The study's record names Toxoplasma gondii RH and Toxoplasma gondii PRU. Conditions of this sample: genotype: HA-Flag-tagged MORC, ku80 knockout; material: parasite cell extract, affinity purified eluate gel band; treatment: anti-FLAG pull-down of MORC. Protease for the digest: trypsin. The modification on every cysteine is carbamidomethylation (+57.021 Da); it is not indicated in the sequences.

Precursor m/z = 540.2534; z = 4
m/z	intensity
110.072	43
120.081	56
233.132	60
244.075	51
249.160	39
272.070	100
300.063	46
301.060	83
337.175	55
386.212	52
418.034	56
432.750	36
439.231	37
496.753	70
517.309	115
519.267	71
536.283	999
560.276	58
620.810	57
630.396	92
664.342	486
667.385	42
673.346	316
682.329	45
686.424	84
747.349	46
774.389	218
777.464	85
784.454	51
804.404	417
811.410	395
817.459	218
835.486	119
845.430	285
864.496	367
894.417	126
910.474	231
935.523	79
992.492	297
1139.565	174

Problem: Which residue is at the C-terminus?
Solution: Arginine [R].

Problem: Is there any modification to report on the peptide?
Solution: No reportable modification.

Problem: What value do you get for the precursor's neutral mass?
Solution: 2156.984 Da, i.e. (m/z − 1.00728) × 4.

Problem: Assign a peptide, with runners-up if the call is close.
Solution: ECLEEEKTFFATHPTYR, high, 99%

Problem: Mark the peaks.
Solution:
* 439.23 = y3
* 536.28 = y4
* 673.35 = y5
* 337.18 = y5++
* 774.39 = y6
* 845.43 = y7
* 992.49 = y8
* 496.75 = y8++
* 1139.57 = y9
* 620.81 = y10++
* 272.07 = b2-H2O
* 110.07 = imm(H)
* 120.08 = imm(F)

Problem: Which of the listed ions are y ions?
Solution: y3, y4, y5, y6, y7, y8, y9 and y10.

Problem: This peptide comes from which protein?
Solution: Dynamin-like protein, putative (BN1205_058930, B9Q341, Toxoplasma gondii), residues 288 to 304.

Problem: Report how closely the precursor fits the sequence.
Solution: Error in ppm: +0.4 (calculated m/z 540.2532).

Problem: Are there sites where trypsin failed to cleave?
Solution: The chain stayed uncut after K7, which makes 1.